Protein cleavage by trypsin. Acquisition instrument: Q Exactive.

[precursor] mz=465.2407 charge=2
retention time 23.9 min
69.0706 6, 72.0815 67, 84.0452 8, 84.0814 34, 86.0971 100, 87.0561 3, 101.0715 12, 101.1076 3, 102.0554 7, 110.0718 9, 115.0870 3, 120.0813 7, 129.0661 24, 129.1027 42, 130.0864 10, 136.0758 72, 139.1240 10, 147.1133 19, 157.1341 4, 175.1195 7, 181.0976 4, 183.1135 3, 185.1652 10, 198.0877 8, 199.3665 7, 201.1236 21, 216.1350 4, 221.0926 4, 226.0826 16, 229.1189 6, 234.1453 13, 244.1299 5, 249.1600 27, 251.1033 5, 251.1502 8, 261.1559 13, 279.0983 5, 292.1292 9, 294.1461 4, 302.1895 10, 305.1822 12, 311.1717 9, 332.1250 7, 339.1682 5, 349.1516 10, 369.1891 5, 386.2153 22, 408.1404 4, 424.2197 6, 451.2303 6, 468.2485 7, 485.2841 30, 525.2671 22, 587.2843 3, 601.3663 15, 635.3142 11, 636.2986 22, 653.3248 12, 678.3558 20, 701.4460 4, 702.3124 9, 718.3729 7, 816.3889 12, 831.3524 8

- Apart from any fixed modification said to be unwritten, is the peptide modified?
  No modification to report.

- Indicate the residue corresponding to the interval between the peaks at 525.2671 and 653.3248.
  Gap: 128.0577 | Match: glutamine (Q) | Residue mass: 128.0586

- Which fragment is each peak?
  86.0971  L/I immonium
136.0758  Y immonium
129.1027  y1-H2O+
84.0814  K-NH3 immonium
249.1600  a2+
525.2671  y5+
636.2986  y6-NH3+
147.1133  y1+
234.1453  y2+
816.3889  y7+
101.0715  Q immonium
653.3248  y6+
305.1822  y3+
635.3142  y6-H2O+
130.0864  y1-NH3+
349.1516  internal-YQG
292.1292  internal-GYA
84.0452  Q-NH3 immonium
468.2485  y4+
216.1350  y2-H2O+
101.1076  K immonium

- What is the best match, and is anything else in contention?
  IYQGYASK (0.99)
Likely interfering peptide: VEDYYNK, 2+, precursor 465.71. Ions: b2+ 229.1189, y2+ 261.1559, y3+ 424.2197, y4+ 587.2843, y5+ 702.3124, y6+ 831.3524